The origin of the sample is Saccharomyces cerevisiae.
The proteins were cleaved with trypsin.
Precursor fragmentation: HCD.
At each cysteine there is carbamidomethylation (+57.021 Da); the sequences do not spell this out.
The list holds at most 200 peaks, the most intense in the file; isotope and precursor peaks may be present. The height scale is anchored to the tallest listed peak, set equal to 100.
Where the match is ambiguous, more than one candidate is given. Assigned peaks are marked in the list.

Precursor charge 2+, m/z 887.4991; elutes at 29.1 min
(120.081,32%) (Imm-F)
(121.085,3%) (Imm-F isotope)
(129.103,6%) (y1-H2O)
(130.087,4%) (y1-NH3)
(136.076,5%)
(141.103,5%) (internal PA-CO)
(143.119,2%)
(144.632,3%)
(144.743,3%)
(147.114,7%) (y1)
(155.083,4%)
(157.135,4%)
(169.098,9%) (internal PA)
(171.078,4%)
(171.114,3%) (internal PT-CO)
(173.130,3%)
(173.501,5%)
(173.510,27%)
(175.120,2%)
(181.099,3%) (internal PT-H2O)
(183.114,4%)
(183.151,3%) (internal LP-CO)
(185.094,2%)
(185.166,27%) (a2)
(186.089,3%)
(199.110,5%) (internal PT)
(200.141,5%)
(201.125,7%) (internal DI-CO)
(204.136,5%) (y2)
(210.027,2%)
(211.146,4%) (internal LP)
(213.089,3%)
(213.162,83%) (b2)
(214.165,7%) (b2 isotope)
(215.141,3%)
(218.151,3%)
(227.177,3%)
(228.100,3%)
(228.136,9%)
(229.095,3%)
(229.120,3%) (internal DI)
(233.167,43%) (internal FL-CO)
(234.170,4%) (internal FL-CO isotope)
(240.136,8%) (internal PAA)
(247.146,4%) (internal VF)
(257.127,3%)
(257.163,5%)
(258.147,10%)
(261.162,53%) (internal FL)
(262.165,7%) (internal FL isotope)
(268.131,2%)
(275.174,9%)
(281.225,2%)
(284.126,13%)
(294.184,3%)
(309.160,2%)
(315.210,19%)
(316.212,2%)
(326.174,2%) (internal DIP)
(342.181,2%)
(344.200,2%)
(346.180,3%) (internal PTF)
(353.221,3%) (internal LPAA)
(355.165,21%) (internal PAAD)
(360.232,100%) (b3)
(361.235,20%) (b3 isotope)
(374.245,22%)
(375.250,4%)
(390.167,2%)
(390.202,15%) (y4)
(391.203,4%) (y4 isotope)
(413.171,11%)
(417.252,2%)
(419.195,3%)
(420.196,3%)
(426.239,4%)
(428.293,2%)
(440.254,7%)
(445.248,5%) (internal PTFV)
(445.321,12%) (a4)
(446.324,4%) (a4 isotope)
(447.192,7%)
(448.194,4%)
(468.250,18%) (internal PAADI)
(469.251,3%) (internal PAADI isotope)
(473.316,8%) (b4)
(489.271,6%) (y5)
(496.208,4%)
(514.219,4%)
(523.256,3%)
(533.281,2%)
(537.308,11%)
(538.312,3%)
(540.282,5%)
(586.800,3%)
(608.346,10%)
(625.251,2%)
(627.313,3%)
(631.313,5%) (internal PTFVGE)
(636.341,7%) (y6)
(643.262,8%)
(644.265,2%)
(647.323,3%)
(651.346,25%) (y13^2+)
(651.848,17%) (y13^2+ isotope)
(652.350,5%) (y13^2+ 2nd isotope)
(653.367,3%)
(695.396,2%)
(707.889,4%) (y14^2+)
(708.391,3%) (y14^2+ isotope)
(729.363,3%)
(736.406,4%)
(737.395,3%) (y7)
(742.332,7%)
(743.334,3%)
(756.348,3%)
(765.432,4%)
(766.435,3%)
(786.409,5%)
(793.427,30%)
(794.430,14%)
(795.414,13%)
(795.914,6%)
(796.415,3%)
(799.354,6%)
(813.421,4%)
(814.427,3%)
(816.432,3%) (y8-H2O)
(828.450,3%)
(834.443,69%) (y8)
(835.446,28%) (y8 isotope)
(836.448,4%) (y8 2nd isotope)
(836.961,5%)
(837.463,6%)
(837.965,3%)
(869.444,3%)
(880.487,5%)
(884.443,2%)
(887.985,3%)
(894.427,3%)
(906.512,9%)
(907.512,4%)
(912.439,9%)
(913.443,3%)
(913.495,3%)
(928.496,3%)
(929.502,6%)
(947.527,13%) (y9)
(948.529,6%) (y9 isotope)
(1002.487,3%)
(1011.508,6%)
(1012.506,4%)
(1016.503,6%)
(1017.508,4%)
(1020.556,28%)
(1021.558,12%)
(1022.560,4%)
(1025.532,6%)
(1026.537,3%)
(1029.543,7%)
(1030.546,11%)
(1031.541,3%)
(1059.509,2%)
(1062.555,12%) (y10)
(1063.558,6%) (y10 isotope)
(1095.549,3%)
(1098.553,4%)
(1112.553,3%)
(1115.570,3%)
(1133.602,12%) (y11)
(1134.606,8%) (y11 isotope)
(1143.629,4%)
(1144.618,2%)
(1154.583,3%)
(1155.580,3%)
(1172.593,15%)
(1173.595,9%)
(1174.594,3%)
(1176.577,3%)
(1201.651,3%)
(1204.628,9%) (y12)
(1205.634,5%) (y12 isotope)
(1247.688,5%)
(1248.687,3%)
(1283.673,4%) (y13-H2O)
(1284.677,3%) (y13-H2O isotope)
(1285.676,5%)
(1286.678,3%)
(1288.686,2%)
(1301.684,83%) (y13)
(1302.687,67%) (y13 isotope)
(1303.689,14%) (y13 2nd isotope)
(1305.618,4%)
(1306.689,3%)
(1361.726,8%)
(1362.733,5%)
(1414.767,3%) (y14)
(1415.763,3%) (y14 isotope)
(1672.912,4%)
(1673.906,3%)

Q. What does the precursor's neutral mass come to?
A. In daltons, 1772.984, from (m/z − 1.00728) × 2.

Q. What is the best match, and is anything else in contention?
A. LVFLPAADIPTFVGEGK (confident)

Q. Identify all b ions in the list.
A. b2, b3 and b4.